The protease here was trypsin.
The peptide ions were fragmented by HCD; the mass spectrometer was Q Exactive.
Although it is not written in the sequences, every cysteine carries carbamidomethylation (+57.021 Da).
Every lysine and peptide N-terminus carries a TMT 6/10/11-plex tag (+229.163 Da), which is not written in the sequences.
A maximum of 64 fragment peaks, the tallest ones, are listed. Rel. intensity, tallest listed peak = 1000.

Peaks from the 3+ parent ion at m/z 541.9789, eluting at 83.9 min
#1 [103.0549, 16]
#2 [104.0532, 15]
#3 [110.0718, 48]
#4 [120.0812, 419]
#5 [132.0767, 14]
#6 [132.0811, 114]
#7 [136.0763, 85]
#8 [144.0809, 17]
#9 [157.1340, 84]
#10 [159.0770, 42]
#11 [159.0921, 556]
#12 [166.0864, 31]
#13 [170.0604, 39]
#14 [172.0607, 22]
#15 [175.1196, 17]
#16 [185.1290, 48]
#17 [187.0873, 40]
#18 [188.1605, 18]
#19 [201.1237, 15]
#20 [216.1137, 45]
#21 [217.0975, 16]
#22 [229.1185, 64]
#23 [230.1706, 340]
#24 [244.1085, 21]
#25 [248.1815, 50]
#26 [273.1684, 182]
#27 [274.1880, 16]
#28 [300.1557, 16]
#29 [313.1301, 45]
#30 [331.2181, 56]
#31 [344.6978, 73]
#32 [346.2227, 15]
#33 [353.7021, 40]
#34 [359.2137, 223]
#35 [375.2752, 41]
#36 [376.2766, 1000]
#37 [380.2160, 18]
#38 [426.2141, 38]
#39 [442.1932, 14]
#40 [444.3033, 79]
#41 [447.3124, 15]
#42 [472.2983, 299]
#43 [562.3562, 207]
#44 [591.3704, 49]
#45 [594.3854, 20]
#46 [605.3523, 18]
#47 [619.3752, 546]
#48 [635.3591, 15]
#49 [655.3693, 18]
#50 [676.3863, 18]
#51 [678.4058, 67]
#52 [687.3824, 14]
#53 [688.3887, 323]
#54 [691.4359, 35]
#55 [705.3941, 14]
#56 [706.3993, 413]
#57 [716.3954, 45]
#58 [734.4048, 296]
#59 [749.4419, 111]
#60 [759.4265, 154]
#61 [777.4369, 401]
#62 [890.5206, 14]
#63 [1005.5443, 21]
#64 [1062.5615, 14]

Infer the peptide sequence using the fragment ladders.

Converting the precursor at m/z 541.9789 (3+) to neutral mass gives 1622.915 Da.

In the y series, reading runs from the C-terminus and begins at water plus a proton (19.018):
y1 376.2766: +357.2588 = K(+229.16)
y2 562.3562: +186.0796 = W
y4 734.4048: +172.0486 = a gap, perhaps D + G
From the end of the y ladder to the whole peptide (MH+): 889.52 = an open gap

Beginning at a proton (1.007), read the b ions from the N-terminus:
b1 359.2137: +358.2064 = E with the terminal +229.16
b2 472.2983: +113.0846 = L/I
b4 706.3993: +234.1010 = a gap, perhaps A + Y, or F + S, or H + P
b5 777.4369: +71.0376 = A
b6 890.5206: +113.0837 = L/I
b7 1005.5443: +115.0237 = a gap consistent with D
b8 1062.5615: +57.0172 = G
Final b -> MH+ less water: 543.35 = a gap, perhaps K(+229.16) + W

Partial sequence: EL[gap 234.1010]AL[gap 115.0237]GWK. L = Leu or Ile.

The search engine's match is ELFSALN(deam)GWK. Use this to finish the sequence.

Gap 234.1010 -> FS (234.100)
Gap 115.0237 -> N(deam) (115.027)
Calculated mass 1622.907 Da; observed 1622.915 Da.

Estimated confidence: 0.99
Identified fragments: 120.0812: imm F | 157.1340: AL-CO internal | 159.0770: SA internal | 159.0921: imm W | 185.1290: AL internal | 201.1237: LN(deam)-CO internal | 216.1137: GW-CO internal | 229.1185: LN(deam) internal | 230.1706: tag ion | 244.1085: GW internal | 273.1684: y(2)-NH3^2+ | 300.1557: ALN(deam) internal | 331.2181: a(1) | 359.2137: b(1) | 376.2766: y(1) | 444.3033: a(2) | 472.2983: b(2) | 562.3562: y(2) | 591.3704: a(3) | 678.4058: a(4) | 688.3887: b(4)-H2O | 706.3993: b(4) | 716.3954: y(4)-H2O | 734.4048: y(4) | 749.4419: a(5) | 759.4265: b(5)-H2O | 777.4369: b(5) | 890.5206: b(6) | 1005.5443: b(7) | 1062.5615: b(8)